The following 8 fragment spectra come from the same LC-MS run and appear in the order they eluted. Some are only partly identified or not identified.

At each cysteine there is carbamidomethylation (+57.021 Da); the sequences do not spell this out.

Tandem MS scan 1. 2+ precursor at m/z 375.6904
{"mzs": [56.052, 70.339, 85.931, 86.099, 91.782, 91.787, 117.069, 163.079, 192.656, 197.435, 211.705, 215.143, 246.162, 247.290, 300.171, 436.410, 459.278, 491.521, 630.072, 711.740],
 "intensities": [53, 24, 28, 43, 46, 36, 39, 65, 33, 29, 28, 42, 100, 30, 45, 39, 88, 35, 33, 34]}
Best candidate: none found
Precursor neutral mass: 749.366 Da

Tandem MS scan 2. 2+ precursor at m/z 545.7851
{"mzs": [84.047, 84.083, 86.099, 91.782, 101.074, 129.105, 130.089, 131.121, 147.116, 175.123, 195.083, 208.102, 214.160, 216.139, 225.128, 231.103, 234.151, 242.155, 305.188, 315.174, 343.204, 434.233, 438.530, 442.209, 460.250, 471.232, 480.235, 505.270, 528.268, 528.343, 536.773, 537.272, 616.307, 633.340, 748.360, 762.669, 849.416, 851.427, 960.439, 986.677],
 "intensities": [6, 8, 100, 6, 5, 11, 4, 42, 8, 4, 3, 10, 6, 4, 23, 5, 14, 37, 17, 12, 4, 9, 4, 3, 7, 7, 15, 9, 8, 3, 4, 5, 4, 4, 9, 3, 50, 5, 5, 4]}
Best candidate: unidentified
Precursor neutral mass: 1089.556 Da

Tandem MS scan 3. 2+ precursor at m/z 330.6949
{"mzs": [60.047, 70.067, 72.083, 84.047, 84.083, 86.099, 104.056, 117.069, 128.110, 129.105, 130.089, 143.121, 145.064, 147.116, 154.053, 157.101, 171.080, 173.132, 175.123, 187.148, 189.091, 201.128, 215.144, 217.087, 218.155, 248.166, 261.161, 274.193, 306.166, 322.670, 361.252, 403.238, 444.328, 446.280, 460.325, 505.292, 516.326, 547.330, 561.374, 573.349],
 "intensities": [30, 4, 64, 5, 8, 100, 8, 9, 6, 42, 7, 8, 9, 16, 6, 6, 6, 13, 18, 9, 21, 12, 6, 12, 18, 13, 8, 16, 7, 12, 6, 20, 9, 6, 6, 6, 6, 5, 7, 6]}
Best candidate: no confident match
Precursor neutral mass: 659.375 Da

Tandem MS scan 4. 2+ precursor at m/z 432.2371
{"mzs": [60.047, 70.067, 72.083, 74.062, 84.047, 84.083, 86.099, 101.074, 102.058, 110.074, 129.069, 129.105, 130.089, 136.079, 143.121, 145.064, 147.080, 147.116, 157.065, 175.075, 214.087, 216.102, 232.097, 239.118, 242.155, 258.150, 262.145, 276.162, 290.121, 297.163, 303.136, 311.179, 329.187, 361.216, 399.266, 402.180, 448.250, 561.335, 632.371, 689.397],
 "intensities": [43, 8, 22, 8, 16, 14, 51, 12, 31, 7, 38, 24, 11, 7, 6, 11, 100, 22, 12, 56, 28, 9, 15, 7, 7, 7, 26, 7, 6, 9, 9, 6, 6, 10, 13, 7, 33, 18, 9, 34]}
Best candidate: [Acetyl]-M[Oxidation]LLSVSR (low, 40%)
Precursor neutral mass: 862.460 Da
Marked peaks:
immonium L/I: 86.099
y4: 448.250
immonium V: 72.083
y5: 561.335
y3: 361.216
b2: 303.136

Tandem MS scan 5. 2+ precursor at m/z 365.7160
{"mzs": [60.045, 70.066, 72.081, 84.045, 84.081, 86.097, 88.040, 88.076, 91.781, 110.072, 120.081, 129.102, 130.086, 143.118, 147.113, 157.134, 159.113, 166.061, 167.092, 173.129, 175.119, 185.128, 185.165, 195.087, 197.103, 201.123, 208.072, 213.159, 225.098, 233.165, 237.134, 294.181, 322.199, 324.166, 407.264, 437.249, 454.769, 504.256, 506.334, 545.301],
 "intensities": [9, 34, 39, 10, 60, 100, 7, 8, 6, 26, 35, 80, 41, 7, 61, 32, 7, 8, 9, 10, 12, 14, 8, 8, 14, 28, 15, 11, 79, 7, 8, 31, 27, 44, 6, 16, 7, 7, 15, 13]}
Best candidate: unassigned
Precursor neutral mass: 729.417 Da

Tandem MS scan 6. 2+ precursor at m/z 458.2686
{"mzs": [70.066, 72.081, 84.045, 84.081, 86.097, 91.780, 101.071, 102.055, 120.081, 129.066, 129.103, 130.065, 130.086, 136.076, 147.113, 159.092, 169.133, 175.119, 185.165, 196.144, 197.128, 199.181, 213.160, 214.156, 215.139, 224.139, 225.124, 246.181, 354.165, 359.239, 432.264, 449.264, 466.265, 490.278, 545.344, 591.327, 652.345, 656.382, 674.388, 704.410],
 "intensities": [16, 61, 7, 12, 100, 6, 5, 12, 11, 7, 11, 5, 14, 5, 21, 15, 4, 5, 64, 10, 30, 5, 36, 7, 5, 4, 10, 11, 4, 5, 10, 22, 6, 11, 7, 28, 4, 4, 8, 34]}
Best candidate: QIELWVK (high, 95%)
Elemental formula: C44H70N10O11 | Calculated monoisotopic mass: 914.5226 Da | Explained intensity: 55% | Backbone bonds with an ion: 5 of 6 | Precursor neutral mass: 914.523 Da
Marked peaks:
immonium L/I: 86.097
immonium V: 72.081
prec-H2O 2+: 449.264
y1: 147.113
immonium W: 159.092
y1-NH3: 130.086
immonium E: 102.055
immonium K-NH3: 84.081
y2: 246.181
y1-H2O: 129.103
y3: 432.264
b2-NH3: 225.124
y5: 674.388
y4: 545.344
a2: 214.156
immonium E-H2O: 84.045
b4-H2O: 466.265
a1: 101.071
y5-H2O: 656.382
b3-NH3: 354.165
b2-H2O: 224.139
b5-H2O: 652.345

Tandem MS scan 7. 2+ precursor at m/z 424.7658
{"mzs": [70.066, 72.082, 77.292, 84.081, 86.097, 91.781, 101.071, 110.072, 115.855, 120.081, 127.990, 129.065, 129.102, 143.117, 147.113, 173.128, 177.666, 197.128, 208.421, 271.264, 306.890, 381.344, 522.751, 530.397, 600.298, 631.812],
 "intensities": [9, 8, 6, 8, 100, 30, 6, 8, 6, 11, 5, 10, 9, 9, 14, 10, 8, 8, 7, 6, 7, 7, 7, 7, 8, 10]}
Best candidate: not identified
Precursor neutral mass: 847.517 Da

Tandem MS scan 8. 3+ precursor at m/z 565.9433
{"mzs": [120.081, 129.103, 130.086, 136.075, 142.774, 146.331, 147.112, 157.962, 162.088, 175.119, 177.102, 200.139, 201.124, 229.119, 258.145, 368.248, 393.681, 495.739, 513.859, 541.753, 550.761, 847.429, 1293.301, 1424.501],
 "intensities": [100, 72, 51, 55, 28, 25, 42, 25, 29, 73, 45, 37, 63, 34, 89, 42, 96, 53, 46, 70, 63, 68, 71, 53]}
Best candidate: no confident match
Precursor neutral mass: 1694.808 Da

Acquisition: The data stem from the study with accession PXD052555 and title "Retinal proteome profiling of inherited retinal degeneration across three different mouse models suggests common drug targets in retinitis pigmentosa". Taxonomy: Mus musculus. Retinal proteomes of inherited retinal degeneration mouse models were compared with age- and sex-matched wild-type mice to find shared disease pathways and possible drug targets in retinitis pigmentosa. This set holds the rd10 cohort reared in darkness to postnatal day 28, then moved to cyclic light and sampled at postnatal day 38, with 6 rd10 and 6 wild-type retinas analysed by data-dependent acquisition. The sample: material: retina; genotype: wild type; health: healthy; time: postnatal day 38; setting: dark rearing to postnatal day 28, then cyclic light rearing for 9 days; sex: male. The proteins underwent trypsin digestion. Which instrument and fragmentation? Q Exactive and HCD.